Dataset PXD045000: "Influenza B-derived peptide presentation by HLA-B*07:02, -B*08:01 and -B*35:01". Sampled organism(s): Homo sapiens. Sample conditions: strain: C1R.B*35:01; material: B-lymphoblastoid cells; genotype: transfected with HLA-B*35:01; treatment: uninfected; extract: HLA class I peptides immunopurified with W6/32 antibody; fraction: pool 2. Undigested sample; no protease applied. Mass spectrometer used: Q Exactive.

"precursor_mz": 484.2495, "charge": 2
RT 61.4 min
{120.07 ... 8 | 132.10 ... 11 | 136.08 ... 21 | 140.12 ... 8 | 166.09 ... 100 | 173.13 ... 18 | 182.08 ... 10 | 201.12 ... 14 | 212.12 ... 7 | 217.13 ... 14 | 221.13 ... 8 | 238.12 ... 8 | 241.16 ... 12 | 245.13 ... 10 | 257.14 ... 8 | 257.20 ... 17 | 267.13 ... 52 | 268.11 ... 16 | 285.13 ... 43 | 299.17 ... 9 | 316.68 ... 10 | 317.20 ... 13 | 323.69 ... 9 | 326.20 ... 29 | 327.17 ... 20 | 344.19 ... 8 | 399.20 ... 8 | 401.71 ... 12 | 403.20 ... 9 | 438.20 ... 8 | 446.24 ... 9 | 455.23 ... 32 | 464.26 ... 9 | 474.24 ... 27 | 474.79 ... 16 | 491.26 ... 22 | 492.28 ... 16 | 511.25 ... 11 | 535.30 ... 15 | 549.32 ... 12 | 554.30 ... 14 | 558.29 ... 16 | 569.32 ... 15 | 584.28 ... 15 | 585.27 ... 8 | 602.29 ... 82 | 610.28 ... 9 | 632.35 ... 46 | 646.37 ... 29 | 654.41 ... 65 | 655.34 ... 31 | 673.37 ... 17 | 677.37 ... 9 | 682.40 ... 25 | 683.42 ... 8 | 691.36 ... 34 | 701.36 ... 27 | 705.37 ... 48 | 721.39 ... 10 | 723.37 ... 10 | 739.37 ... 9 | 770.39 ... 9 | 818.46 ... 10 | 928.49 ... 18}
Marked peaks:
166.09 y_1
267.13 y_2
723.37 y_7
245.13 b_2
403.20 b_4
474.24 b_5
602.29 b_6
701.36 b_7
584.28 b_6-H2O
585.27 b_6-NH3
217.13 a_2
446.24 a_5
673.37 a_7
299.17 int. AQV
327.17 int. PSAA
455.23 int. PSAAQ
554.30 int. PSAAQV
Leading candidate: FPSAAQVTF - 0.99
PTMs: none
Formula: C46H66N10O13
Intensity explained: 36%
Cleavages seen: 6 of 8
Organism: Homo sapiens
Measured neutral mass: 966.484 Da
Stretches of unproven order: F1-P2, S3-A4